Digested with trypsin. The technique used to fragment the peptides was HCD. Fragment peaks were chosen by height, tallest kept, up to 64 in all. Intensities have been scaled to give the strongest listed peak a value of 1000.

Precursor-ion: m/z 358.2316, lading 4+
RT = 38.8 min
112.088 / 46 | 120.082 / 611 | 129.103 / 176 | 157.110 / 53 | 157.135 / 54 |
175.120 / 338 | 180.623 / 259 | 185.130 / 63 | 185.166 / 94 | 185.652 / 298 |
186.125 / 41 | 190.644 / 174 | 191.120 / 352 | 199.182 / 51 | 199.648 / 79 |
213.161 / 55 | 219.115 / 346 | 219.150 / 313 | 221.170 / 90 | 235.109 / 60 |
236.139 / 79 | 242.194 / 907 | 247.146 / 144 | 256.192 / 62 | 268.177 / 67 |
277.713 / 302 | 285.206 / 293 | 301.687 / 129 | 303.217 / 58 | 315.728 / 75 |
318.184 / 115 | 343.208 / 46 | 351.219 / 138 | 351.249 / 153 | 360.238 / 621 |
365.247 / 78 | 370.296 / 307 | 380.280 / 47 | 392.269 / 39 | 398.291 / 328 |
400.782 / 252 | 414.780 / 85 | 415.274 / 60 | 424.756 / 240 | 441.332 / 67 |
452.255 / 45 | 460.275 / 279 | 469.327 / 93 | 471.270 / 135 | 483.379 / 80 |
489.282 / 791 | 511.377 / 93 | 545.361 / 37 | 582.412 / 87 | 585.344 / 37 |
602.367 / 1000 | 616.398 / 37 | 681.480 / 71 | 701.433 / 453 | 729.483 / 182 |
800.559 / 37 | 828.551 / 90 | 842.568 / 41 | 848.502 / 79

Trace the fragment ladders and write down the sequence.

The neutral mass of the precursor (m/z 358.2316, 4+) is 1428.897 Da.

y series from the C-terminal end, starting value H2O + H+ (19.018):
y1 175.120: +156.102 = R
y2 303.217: +128.097 = K
y3 360.238: +57.021 = G
y4 489.282: +129.044 = E
y5 602.367: +113.085 = L/I
y6 701.433: +99.066 = V
y7 848.502: +147.069 = F
Final y -> MH+: 581.40 = a gap (residues unknown)

b series read N-terminus first; origin at a proton (1.007):
b2 285.206: +284.199 = possibly K + R
b3 398.291: +113.085 = L/I
b4 511.377: +113.086 = L/I
b5 582.412: +71.035 = A
b6 729.483: +147.071 = F
b7 828.551: +99.068 = V

Sequence with mass gaps: [gap 284.199]LLAFVLEGKR. L is written for L/I.

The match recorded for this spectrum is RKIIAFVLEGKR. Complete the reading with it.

The gap of 284.199 is RK, calculated 284.196.
Whole peptide: calculated 1428.893 Da, measured 1428.897.

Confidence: confident, 99%
Explained peaks:
- R-NH3 immonium, 112.088
- F immonium, 120.082
- y1-H2O, 157.110
- IA-CO internal, 157.135
- y1, 175.120
- y3++, 180.623
- IA internal, 185.130
- VL-CO internal, 185.166
- GK internal, 186.125
- b3-H2O++, 190.644
- AF-CO internal, 191.120
- b3++, 199.648
- VL internal, 213.161
- AF internal, 219.115
- FV-CO internal, 219.150
- y4-H2O++, 236.139
- FV internal, 247.146
- b4++, 256.192
- b2-NH3, 268.177
- b2, 285.206
- y5++, 301.687
- y2, 303.217
- AFV internal, 318.184
- y3-NH3, 343.208
- y6++, 351.219
- y3, 360.238
- b6++, 365.247
- a3, 370.296
- b3-H2O, 380.280
- b3, 398.291
- b7++, 414.780
- y7++, 424.756
- y8++, 460.275
- y4-H2O, 471.270
- a4, 483.379
- y4, 489.282
- b4, 511.377
- b5, 582.412
- y5-NH3, 585.344
- y5, 602.367
- y6, 701.433
- b6, 729.483
- a7, 800.559
- b7, 828.551
- y7, 848.502